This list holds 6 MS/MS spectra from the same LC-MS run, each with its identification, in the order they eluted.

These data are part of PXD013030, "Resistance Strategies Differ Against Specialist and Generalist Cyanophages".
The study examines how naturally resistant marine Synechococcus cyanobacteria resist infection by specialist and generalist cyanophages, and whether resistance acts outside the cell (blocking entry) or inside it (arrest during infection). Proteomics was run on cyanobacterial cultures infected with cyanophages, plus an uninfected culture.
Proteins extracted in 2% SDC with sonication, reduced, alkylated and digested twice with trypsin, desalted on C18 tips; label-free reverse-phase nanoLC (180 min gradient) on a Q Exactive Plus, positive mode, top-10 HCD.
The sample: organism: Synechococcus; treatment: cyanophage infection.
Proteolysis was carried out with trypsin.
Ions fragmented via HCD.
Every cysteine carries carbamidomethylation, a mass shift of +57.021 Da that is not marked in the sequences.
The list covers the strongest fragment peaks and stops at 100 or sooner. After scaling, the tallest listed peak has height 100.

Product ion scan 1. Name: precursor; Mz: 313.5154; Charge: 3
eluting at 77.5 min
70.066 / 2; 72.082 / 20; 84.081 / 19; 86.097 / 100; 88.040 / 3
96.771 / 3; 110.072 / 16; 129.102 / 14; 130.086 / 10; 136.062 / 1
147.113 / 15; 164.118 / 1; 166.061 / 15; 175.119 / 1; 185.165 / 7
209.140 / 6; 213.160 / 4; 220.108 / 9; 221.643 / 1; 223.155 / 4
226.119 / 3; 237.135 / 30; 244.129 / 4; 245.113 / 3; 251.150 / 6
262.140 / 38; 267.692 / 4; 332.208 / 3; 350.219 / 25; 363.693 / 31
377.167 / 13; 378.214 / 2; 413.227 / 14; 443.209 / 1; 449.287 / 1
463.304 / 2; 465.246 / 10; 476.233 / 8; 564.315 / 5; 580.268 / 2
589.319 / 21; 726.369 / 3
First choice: LVHLVDDK
Chance of being right: 99%
Annotated peaks:
72.08 → imm. V
84.08 → imm. K-NH3
86.10 → imm. L/I
88.04 → imm. D
110.07 → imm. H
129.10 → y1-H2O
130.09 → y1-NH3
147.11 → y1
185.17 → a2
209.14 → internal VH-CO
213.16 → b2
223.16 → internal HL-CO
237.14 → internal VH
244.13 → y2-H2O
245.11 → y2-NH3
251.15 → internal HL
262.14 → y2
332.21 → b3-H2O
350.22 → b3
363.69 → y6++
377.17 → y3
413.23 → y7++
449.29 → internal VHLV
463.30 → b4
465.25 → internal HLVD
476.23 → y4
589.32 → y5

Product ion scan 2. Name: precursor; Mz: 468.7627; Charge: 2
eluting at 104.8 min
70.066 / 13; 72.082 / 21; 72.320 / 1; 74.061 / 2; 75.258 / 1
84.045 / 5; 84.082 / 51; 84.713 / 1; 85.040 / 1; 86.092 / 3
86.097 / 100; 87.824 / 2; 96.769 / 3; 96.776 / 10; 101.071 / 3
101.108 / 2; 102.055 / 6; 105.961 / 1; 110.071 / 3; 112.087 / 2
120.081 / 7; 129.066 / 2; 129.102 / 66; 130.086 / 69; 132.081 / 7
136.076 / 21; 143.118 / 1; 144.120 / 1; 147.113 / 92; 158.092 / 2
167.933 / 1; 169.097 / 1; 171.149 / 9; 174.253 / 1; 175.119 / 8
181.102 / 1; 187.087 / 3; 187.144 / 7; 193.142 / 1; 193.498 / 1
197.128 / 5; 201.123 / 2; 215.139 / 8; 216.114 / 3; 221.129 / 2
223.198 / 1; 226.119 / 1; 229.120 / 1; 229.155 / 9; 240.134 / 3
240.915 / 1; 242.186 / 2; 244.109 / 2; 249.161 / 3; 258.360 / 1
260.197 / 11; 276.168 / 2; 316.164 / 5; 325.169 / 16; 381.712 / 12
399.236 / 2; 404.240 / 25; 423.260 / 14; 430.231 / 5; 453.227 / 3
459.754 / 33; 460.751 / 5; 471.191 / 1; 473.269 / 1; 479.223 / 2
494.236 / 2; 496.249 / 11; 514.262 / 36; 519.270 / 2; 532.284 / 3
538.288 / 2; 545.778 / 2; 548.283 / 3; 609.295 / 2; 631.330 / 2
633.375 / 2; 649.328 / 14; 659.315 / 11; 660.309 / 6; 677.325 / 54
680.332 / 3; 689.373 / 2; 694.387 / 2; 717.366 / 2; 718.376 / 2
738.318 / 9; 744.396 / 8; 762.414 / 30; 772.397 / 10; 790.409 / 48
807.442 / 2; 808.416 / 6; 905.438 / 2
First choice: ELRDYLK
Chance of being right: 99%
Annotated peaks:
84.05 → imm. E-H2O
84.08 → imm. K-NH3
86.10 → imm. L/I
101.11 → imm. K
102.06 → a1
112.09 → imm. R-NH3
129.10 → y1-H2O
130.09 → y1-NH3
136.08 → imm. Y
147.11 → y1
215.14 → a2
242.19 → y2-H2O
260.20 → y2
399.24 → b3
404.24 → y6++
423.26 → y3
459.75 → prec-H2O++
496.25 → b4-H2O
514.26 → b4
538.29 → y4
548.28 → internal LRDY
649.33 → a5
659.32 → b5-H2O
677.33 → b5
694.39 → y5
762.41 → a6
772.40 → b6-H2O
790.41 → b6

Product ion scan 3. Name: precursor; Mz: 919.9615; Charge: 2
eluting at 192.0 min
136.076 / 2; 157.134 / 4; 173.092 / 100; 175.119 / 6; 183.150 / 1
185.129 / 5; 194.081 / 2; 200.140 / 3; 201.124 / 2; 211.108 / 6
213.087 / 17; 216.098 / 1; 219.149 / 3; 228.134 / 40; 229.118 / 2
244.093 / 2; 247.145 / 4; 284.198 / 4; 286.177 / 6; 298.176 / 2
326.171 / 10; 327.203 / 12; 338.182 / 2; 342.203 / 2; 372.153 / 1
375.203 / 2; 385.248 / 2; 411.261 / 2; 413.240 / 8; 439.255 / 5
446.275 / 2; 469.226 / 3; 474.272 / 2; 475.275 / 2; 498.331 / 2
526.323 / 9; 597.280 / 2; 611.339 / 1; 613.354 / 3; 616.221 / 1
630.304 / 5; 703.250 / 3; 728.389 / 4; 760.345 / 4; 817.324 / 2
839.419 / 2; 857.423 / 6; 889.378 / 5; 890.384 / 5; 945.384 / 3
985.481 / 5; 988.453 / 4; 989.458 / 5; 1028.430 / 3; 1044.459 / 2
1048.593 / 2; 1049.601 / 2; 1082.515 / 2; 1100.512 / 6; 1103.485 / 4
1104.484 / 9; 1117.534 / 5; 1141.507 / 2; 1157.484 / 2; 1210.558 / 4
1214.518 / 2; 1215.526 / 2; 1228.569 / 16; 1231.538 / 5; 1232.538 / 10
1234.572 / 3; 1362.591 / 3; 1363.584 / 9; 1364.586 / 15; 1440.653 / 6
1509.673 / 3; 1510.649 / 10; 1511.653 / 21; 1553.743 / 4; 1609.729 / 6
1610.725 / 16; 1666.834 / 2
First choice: AIVELSDEQDQPDLLPG
Chance of being right: 99%
Annotated peaks:
157.13 → a2
173.09 → y2
185.13 → b2
284.20 → b3
286.18 → y3
326.17 → internal PDL
342.20 → internal IVE
372.15 → internal QDQ
385.25 → a4
413.24 → b4
439.26 → internal PDLL
498.33 → a5
526.32 → b5
611.34 → y6
613.35 → b6
728.39 → b7
839.42 → b8-H2O
857.42 → b8
985.48 → b9
1100.51 → b10
1210.56 → b11-H2O
1228.57 → b11
1440.65 → b13
1553.74 → b14
1666.83 → b15

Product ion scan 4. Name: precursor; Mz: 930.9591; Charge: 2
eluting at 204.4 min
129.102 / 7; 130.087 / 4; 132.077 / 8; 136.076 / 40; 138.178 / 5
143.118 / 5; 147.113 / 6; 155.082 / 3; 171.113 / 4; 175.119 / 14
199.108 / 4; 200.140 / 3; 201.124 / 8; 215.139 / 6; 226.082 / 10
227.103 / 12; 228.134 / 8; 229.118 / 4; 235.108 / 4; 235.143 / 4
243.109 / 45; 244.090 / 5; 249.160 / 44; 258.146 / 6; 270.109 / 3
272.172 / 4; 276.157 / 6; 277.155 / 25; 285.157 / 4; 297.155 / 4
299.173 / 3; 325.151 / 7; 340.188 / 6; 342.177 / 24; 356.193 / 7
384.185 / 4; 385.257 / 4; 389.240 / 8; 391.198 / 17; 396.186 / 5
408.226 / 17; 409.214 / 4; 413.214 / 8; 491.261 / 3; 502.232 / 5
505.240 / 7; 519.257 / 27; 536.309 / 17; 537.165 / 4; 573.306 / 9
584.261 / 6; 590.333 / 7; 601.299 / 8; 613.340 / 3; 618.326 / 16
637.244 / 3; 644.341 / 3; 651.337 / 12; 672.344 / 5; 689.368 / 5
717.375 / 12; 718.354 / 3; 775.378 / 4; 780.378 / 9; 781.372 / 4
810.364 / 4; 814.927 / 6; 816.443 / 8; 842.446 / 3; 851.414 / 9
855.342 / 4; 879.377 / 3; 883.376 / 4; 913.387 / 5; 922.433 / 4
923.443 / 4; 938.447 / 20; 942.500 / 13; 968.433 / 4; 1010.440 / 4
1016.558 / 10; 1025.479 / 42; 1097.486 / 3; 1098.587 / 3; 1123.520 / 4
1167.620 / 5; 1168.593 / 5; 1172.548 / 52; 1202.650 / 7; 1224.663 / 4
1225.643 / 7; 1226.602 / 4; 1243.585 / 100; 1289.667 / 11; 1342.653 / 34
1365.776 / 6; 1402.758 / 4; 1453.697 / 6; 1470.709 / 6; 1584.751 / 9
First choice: YINQVAFSSAEDFLEK
Chance of being right: 95%
Annotated peaks:
129.10 → y1-H2O
130.09 → y1-NH3
136.08 → imm. Y
143.12 → internal VA-CO
147.11 → y1
171.11 → internal VA
200.14 → internal IN-CO
228.13 → internal IN
235.11 → internal FS
243.11 → internal NQ
249.16 → a2
258.15 → y2-H2O
276.16 → y2
277.16 → b2
299.17 → internal QVA
342.18 → internal NQV
356.19 → internal INQ
389.24 → y3
391.20 → b3
413.21 → internal NQVA
491.26 → a4
502.23 → b4-NH3
519.26 → b4
536.31 → y4
590.33 → a5
601.30 → b5-NH3
618.33 → b5
651.34 → y5
689.37 → b6
780.38 → y6
851.41 → y7
922.43 → prec-NH3++
938.45 → y8
1025.48 → y9
1172.55 → y10
1243.59 → y11
1342.65 → y12
1453.70 → y13-NH3
1470.71 → y13
1584.75 → y14

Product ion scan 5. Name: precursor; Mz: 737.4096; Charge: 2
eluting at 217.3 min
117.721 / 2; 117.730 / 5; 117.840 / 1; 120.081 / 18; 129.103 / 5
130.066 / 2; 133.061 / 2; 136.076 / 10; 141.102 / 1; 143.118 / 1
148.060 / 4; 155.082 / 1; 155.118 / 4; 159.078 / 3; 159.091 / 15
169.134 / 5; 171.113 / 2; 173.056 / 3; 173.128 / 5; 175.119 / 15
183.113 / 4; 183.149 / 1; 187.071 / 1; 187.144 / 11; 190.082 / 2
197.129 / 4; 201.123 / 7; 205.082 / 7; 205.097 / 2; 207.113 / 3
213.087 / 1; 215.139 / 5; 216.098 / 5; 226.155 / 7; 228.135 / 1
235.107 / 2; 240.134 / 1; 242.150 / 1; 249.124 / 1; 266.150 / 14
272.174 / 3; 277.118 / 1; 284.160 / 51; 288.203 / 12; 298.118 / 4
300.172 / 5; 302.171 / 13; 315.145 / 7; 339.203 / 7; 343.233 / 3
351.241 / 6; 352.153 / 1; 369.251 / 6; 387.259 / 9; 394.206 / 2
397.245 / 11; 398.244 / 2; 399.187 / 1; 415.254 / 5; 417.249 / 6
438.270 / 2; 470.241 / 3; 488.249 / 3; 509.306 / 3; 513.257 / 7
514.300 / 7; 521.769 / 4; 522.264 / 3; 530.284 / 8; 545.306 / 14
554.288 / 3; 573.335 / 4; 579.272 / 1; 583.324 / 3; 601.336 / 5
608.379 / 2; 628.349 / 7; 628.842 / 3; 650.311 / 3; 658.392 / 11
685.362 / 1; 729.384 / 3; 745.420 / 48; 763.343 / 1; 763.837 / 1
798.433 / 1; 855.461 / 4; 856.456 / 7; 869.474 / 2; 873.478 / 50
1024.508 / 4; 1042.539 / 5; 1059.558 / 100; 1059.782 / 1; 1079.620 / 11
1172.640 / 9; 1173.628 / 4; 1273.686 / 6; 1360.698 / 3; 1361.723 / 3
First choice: LSTIWQSIQELR
Chance of being right: 99%
Annotated peaks:
159.09 → imm. W
173.13 → a2
175.12 → y1
183.11 → b2-H2O
187.14 → internal TI-CO
197.13 → internal TI-H2O
201.12 → b2
215.14 → internal TI
216.10 → internal QS
242.15 → internal IQ
272.17 → internal IW-CO
284.16 → b3-H2O
288.20 → y2
300.17 → internal IW
302.17 → b3
315.15 → internal WQ
387.26 → a4
397.25 → b4-H2O
415.25 → b4
417.25 → y3
488.25 → internal STIW
521.77 → y8-NH3++
530.28 → y8++
545.31 → y4
573.34 → a5
583.32 → b5-H2O
601.34 → b5
628.35 → y10-H2O++
628.84 → y10-NH3++
658.39 → y5
729.38 → b6
745.42 → y6
855.46 → y7-H2O
856.46 → y7-NH3
873.48 → y7
1042.54 → y8-NH3
1059.56 → y8
1172.64 → y9
1273.69 → y10

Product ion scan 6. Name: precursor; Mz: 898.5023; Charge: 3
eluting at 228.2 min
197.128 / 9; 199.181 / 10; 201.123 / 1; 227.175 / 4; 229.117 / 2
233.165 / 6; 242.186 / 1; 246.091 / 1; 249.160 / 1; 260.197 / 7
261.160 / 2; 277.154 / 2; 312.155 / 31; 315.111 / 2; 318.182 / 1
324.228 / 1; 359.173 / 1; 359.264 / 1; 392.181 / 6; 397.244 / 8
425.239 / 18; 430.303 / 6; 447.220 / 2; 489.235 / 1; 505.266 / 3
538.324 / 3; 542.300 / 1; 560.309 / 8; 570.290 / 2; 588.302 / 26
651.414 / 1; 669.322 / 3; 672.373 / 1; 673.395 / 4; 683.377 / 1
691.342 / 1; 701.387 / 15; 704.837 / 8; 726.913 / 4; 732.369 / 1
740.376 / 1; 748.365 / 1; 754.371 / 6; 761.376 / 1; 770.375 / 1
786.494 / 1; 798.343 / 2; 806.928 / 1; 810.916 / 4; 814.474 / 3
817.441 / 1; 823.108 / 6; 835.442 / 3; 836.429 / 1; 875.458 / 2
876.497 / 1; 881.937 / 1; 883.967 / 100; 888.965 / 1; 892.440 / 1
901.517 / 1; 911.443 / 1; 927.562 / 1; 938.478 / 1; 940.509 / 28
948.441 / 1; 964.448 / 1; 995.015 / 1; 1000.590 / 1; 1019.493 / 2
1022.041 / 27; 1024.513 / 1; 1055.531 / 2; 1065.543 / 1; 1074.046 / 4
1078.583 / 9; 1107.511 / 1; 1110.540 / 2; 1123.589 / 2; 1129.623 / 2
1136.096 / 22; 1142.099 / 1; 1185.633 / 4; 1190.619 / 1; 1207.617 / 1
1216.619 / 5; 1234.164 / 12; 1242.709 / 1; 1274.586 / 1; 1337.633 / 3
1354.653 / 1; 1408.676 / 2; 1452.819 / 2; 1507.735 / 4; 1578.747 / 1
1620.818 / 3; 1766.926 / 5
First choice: LIPVDLYLPGCPPRPEAIFDAVIK
Chance of being right: 99%
Annotated peaks:
197.13 → internal PV
199.18 → a2
201.12 → internal DL-CO
227.18 → b2
229.12 → internal DL
233.17 → internal IF-CO
242.19 → y2-H2O
249.16 → internal LY-CO
260.20 → y2
261.16 → internal IF
277.15 → internal LY
312.16 → internal PVD
315.11 → internal PGC
324.23 → b3
359.26 → y3
392.18 → internal DLY
425.24 → internal IPVD
430.30 → y4
505.27 → internal DLYL
538.32 → b5
588.30 → internal PVDLY
651.41 → b6
701.39 → internal PVDLYL
726.91 → y13++
806.93 → y14++
814.47 → b7
823.11 → y22+++
835.44 → y15++
875.46 → y16-NH3++
883.97 → y16++
927.56 → b8
940.51 → y17++
1022.04 → y18++
1078.58 → y19++
1123.59 → b20-H2O++
1136.10 → y20++
1185.63 → y21++
1234.16 → y22++
1452.82 → y13
1766.93 → y16